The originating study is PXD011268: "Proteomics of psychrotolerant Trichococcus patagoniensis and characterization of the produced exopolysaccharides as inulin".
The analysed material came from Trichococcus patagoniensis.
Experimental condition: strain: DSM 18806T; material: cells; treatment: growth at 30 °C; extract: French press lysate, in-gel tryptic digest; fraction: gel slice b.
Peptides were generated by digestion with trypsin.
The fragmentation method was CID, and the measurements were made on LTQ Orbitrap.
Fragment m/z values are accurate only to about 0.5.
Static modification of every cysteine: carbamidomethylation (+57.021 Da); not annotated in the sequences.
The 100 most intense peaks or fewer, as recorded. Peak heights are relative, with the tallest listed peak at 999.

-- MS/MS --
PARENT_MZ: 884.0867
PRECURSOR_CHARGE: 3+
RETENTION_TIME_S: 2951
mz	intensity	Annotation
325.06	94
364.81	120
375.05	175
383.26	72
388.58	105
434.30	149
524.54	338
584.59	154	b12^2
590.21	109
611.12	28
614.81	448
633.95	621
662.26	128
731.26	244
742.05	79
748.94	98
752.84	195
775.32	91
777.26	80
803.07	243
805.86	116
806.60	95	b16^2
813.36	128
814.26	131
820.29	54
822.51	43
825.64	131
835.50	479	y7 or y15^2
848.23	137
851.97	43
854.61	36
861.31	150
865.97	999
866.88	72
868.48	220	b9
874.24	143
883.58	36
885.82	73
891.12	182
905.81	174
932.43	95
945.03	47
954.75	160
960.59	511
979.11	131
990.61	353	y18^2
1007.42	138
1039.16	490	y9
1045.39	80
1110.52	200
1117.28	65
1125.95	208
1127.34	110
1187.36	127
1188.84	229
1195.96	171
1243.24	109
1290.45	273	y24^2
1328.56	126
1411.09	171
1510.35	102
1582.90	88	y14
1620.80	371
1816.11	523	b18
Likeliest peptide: ALEEAGVPTISVEDVTGFPEMMDGR, 90%
Mods: none; Elemental formula: C113H180N28O41S2; Calculated mass: 2649.2302 Da; Mass error: +3.0 ppm; Explained intensity: 22%; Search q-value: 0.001; Protein match: Bifunctional purine biosynthesis protein PurH (purH, A0A2T5III6); Organism: Trichococcus patagoniensis